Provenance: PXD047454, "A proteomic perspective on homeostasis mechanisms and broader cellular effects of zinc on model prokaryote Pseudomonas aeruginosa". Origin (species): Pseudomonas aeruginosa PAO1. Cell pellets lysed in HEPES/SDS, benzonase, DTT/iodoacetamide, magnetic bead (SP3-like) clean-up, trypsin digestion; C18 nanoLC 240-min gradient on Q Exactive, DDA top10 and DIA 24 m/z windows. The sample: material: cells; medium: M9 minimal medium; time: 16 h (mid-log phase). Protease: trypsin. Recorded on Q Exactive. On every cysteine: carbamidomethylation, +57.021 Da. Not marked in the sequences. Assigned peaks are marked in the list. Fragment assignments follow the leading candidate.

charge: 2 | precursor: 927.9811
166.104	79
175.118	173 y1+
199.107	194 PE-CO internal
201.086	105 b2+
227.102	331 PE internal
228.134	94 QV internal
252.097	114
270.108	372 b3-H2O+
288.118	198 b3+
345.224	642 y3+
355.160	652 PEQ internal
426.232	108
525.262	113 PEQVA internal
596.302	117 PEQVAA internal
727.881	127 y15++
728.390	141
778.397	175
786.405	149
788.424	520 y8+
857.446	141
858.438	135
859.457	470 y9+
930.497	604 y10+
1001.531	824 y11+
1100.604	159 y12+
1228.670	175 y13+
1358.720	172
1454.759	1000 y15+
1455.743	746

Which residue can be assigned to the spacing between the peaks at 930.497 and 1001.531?
The spacing comes out at 71.034. That corresponds to alanine (A), residue mass 71.037.

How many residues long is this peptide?
19 amino acid residues.

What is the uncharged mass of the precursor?
Neutral mass: 1853.948 Da; formula: (m/z − 1.00728) × 2.

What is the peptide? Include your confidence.
  EASLPEQVAAAGGTLDGLR | 0.99

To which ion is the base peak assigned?
What appears at m/z 1454.759 is y15+, namely the last 15 residues (PEQVAAAGGTLDGLR), charge 1+.

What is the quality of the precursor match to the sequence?
The computed m/z is 927.9814; the error is therefore -0.4 ppm.

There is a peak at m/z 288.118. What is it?
The peak at m/z 288.118 is b3+: the first 3 residues (EAS), charge 1+.